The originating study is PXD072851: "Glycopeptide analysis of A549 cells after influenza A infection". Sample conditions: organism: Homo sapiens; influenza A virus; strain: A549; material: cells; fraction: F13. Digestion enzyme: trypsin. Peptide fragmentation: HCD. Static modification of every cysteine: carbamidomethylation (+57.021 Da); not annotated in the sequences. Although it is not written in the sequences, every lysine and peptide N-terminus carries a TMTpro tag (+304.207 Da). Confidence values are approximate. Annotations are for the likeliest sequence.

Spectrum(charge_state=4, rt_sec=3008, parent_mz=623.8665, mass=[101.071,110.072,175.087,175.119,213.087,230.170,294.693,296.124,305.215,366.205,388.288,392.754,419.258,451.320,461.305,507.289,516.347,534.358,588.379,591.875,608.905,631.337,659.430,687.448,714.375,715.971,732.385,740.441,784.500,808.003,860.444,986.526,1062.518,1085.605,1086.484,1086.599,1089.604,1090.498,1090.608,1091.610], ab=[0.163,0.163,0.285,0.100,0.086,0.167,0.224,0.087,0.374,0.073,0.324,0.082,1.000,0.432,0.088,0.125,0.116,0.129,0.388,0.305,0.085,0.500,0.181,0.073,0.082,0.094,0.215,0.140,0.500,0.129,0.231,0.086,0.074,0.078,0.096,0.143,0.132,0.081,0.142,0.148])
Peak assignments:
y1	451.320
y2	588.379
y2(2+)	294.693
y3	687.448
y4	784.500
y4(2+)	392.754
y5(2+)	608.905
y6(2+)	659.430
y7(2+)	715.971
b1	419.258
b3	631.337
b4	732.385
b5	860.444
b6	1062.518
y8-H2O(2+)	808.003
b4-H2O	714.375
internal-PD	213.087
internal-TK-H2O	516.347
internal-TK	534.358
imm Q	101.071
imm H	110.072
whole tag	305.215
Proposed sequence: NPDTQW(ox)ITKPVHK
Estimated probability: 90%
PTMs: oxidation on W6 | Calculated monoisotopic mass: 2491.4369 Da | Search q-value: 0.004 | Species: Homo sapiens | Observed mass: 2491.437 Da | Order not fixed by the main ion series: P2-D3